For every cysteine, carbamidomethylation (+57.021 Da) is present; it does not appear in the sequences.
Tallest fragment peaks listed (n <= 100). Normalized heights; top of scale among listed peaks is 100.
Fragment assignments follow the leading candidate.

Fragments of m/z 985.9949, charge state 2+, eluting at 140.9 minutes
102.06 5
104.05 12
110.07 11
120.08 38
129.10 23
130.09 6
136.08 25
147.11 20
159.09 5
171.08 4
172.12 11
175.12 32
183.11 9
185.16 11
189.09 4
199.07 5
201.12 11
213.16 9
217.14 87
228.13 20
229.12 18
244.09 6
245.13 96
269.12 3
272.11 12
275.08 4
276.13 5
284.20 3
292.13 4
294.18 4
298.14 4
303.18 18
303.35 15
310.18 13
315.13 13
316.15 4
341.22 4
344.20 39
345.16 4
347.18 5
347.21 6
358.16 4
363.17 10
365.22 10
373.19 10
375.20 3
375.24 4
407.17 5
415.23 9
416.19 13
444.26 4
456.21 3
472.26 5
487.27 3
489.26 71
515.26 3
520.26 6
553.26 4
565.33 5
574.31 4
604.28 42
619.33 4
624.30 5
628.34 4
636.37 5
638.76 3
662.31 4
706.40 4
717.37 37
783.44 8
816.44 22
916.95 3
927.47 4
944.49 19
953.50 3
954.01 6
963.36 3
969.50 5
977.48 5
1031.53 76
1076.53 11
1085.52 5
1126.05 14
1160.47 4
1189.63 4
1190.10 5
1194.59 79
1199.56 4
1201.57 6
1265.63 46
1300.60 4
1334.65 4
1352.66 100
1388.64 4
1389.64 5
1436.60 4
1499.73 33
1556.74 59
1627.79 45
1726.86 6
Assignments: no ion series assigned
Proposed peptide: none found

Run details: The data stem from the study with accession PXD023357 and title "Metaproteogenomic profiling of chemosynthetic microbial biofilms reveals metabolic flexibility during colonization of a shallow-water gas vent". Recorded for this sample: organism: microbial mat metagenome (Epsilon- and Gammaproteobacteria); material: filamentous microbial biofilm; setting: shallow-water marine gas vent, about 3 m depth; extract: total protein, Laemmli buffer and urea, in-gel trypsin digest; method: label-free nanoLC-MS/MS, C18, Q Exactive HF, data-dependent acquisition. Proteins were subjected to digestion with trypsin.